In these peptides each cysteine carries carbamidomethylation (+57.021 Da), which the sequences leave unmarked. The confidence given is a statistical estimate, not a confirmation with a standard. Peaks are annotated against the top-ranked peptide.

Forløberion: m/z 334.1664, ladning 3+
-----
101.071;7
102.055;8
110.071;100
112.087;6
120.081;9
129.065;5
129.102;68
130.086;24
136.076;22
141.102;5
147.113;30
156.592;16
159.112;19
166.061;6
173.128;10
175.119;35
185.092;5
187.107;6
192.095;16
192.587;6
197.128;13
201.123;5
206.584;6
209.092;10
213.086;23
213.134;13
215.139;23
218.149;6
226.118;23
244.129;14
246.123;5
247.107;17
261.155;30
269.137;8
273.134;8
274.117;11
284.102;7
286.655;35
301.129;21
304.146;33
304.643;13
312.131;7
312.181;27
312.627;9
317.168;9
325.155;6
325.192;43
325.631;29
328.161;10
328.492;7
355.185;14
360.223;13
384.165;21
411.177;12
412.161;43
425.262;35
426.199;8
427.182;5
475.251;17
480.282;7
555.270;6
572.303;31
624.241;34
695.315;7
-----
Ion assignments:
101.071 → a1
110.071 → imm(H)
129.102 → y1-H2O
130.086 → y1-NH3
136.076 → imm(Y)
147.113 → y1
185.092 → int(PD-CO)
206.584 → b3-NH3++
213.086 → int(PD)
244.129 → y2-NH3
261.155 → y2
273.134 → int(YH-CO)
274.117 → b2-H2O
286.655 → y5++
301.129 → int(YH)
312.131 → b5-H2O++
312.627 → b5-NH3++
328.161 → p-H2O+++
328.492 → p-NH3+++
355.185 → y6++
360.223 → y3
411.177 → b3-H2O
412.161 → b3-NH3
426.199 → int(PDVN)
475.251 → y4
572.303 → y5
624.241 → b5-NH3
Proposed peptide: QYHPDVNK (confidence 99%)
Modifications: none | Elemental formula: C44H65N13O14 | Bonds covered: 6 of 7 | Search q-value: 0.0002 | Observed mass: 999.477 Da

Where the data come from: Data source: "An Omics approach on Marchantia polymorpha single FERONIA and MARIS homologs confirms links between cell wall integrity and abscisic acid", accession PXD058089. The sample analysed here came from Marchantia polymorpha. Sample details: run type: fraction series; material: thallus with rhizoids; pooled conditions: Tak-1, Tak-2, Mpfer-1, Mpmri-1; extract: strong cation exchange fractionation; fraction: SCX fraction 8. The proteins underwent trypsin digestion. Run on Q Exactive Plus, fragmented with HCD.